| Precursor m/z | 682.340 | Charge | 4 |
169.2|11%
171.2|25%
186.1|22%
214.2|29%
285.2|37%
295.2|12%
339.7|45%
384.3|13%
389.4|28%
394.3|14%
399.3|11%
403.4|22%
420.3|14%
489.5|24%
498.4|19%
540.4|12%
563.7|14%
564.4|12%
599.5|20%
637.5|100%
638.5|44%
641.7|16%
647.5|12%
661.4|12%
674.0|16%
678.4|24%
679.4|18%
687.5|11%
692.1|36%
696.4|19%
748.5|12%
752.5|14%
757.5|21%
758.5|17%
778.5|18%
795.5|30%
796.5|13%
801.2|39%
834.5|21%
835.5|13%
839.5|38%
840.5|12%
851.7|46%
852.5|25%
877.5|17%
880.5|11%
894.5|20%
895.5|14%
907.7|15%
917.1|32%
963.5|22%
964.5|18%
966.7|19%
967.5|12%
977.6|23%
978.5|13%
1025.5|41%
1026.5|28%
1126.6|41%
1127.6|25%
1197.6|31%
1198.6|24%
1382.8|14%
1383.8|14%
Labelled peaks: 403.4 is y3, 540.4 is y4, 637.5 is y5, 752.5 is y6, 839.5 is y7, 420.3 is y7++, 1025.5 is y8, 1126.6 is y9, 1197.6 is y10, 599.5 is y10++, 1382.8 is y12, 692.1 is y12++, 757.5 is y13++, 917.1 is y16++, 966.7 is y17++, 214.2 is b2, 285.2 is b3, 384.3 is b4, 498.4 is b5, 696.4 is b7, 795.5 is b8, 894.5 is b9, 748.5 is y13-H2O++, 678.4 is b7-H2O, 778.5 is b8-NH3, 186.1 is a2, 801.2 is y14++ or b16++, 851.7 is y15++ or b17++, 638.5 is y5 isotope, 796.5 is b8 isotope, 840.5 is y7 isotope, 895.5 is b9 isotope, 1026.5 is y8 isotope, 1127.6 is y9 isotope, 1198.6 is y10 isotope
Ranking:
1. VNAVNPTVVMTSMGQATWSDPHK(cam)AK (uncertain)
2. VNAVNPTVVMTSMGQATWSDPHKAK(cam) (outside chance)
3. VNAVNPTVVMTSMGQATWSDPH(cam)KAK (outside chance)
These differ only in where the modification sits.

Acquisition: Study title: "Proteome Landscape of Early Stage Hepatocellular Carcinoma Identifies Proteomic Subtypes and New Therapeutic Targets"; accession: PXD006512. Species sampled: Homo sapiens. Enzymatic digestion was performed using trypsin. Setup: Orbitrap Fusion, HCD. The fragment scans are low resolution (about ±0.5 m/z).